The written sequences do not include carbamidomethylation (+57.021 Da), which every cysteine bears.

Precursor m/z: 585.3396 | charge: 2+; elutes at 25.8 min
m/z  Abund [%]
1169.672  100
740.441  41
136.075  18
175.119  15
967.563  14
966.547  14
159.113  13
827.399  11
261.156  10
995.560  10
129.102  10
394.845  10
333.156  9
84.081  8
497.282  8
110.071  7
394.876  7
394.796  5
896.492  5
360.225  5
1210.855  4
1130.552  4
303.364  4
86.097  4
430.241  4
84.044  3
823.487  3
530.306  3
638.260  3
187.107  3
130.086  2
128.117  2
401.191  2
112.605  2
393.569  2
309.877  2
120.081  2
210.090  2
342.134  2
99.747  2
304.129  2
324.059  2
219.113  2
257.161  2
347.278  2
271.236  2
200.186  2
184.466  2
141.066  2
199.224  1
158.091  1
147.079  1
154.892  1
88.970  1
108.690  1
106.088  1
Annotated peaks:
y1	175.119
y5	530.306
y7	740.441
b2	187.107
b4	430.241
b9	896.492
b10	995.560
y1-17	158.091
y2-17	257.161
y9-17	966.547
a2	159.113
a10	967.563
p	1169.672
Imm-Q-17	84.044
Imm-L/I	86.097
Peptide call: SVSRPLGQAVR
Probability correct: 0.99
Next best: none found
Chemical formula: C49H88N18O15 | Theoretical neutral mass: 1168.6677 Da | Share of listed intensity explained: 58% | Bond coverage: 5 of 10 | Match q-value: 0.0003 | Neutral mass: 1168.665 Da | Order taken from the database: S1-V2, S3-R4, P5-L6, G7-A9

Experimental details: Biological source: Schistosoma mansoni. Experimental condition: material: esophageal fragment of adult worm; time: adult, 45 days after mouse infection. The proteins underwent trypsin digestion. Mass spectrometer: Q Exactive HF.